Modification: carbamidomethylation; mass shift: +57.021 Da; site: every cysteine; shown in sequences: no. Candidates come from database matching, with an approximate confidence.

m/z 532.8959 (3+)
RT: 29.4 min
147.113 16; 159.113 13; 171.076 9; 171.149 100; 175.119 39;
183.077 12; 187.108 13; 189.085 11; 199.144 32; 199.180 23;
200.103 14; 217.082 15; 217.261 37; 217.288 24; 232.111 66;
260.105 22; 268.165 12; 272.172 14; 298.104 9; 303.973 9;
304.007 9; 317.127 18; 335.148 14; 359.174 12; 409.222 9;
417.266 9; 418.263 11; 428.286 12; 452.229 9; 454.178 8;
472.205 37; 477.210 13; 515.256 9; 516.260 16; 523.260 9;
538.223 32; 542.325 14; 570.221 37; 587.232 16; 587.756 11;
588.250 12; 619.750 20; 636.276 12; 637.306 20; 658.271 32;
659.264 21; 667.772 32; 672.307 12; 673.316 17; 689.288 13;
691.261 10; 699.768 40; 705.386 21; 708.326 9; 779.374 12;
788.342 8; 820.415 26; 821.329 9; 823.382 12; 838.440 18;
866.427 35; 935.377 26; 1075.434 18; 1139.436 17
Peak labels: {"a2": 171.15, "y11++": 699.77, "y1": 175.12, "y9++": 570.22, "y3": 472.21, "y11-CH4SO++": 667.77, "b2": 199.14, "y9-CH4SO++": 538.22, "y5": 658.27, "y7": 935.38, "y10++": 619.75, "y9-CH4SO": 1075.43, "internal CVG": 317.13, "y9": 1139.44, "y4": 587.23, "y2": 335.15, "b3": 359.17, "y10-CH4SO++": 587.76, "y11-NH3++": 691.26, "y6": 821.33, "b5": 515.26}
Top candidate: VVCVGM(ox)NYADHCR
Assignment confidence: firm, 99%
Modifications: oxidation on M6; Monoisotopic mass: 1595.6643 Da; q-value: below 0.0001

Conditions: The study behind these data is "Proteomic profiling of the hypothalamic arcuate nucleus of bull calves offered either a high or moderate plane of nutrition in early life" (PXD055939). The sample was taken from Bos taurus. Sample conditions: material: hypothalamic arcuate nucleus. The digest was prepared with trypsin. Fragmentation: HCD; instrument: Q Exactive HF.